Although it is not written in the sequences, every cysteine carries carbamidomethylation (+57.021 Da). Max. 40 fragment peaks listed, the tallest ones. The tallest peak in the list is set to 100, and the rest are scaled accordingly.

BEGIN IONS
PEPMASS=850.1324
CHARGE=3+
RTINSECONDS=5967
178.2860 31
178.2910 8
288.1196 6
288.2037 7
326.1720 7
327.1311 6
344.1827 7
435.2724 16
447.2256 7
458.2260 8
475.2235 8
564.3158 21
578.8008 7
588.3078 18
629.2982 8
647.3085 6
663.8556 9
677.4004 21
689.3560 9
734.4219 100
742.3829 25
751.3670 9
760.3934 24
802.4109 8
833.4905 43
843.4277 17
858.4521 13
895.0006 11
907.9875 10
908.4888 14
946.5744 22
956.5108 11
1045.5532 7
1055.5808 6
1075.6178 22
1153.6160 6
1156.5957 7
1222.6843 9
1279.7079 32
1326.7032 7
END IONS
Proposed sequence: LTEMITAPVEALGFELVGIEFIR 99%
PTMs: none
Explained intensity: 71%
Bond coverage: 17 of 22
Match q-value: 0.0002
Protein's organism: Escherichia coli
Measured neutral mass: 2547.375 Da
Residues whose order the peaks leave open: L1-E3, P8-V9, E10-A11, I22-R23
Assigned peaks: 734.4219 [y6], 833.4905 [y7], 1279.7079 [y11], 742.3829 [b7-H2O], 760.3934 [b7], 946.5744 [y8], 1075.6178 [y9], 564.3158 [y4], 677.4004 [y5], 588.3078 [b5], 435.2724 [y3], 895.0006 [y16++], 956.5108 [b9], 1222.6843 [y10], 689.3560 [b6], 475.2235 [b4], 447.2256 [a4], 326.1720 [b3-H2O], 344.1827 [b3], 1156.5957 [b11], 288.2037 [y2], 1326.7032 [b13]

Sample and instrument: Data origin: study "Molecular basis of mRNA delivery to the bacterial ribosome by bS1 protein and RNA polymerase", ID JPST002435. The origin of the sample is Escherichia coli. The sample: fraction: peptide SEC fraction 6. Enzyme: trypsin. The instrument was Orbitrap Fusion Lumos, and the fragmentation method was HCD.